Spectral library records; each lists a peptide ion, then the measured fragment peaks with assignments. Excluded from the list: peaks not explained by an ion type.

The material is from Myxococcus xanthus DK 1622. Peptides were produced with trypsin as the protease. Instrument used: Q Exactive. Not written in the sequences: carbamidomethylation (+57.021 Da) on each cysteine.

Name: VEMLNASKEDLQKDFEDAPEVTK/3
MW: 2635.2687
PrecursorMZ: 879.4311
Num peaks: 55
201.123 46 a2
217.138 13 ML-CO internal
227.103 12 PE internal
228.134 2 LN internal
229.118 100 b2
230.150 5 y2-H2O
233.096 2 EM-CO internal
242.150 3 LQ internal
245.132 5 ML internal
248.160 29 y2
261.090 2 EM internal
326.172 6 PEV internal
347.229 14 y3
359.176 6 MLN internal
360.158 39 b3
427.221 2 PEVT internal
445.249 3 a4
473.243 3 b4
559.271 2 b10^2
573.325 31 y5
639.815 10 y11^2
644.361 37 y6
658.321 6 b6
694.837 2 y12-H2O^2
759.388 16 y7
801.392 7 b14^2
803.393 16 y21^3
846.407 12 y22^3
873.420 6 p-H2O^3
888.434 13 y8
939.449 5 b16^2
946.464 8 y16^2
981.472 3 y17-NH3^2
989.992 15 y17^2
996.964 8 b17^2
1002.486 3 b9
1016.502 2 y18-H2O^2
1016.987 3 y18-NH3^2
1025.504 17 y18^2
1035.500 23 y9
1074.015 11 y19-NH3^2
1082.523 26 y19^2
1117.523 11 b10
1130.563 10 y20-NH3^2
1139.062 18 y20^2
1145.528 3 b20^2
1150.527 37 y10
1195.578 5 y21-H2O^2
1196.065 8 y21-NH3^2
1204.585 18 y21^2
1278.623 17 y11
1358.649 6 b12
1406.663 8 y12
1519.773 3 y13
1634.776 3 y14
Certainty: high, 99%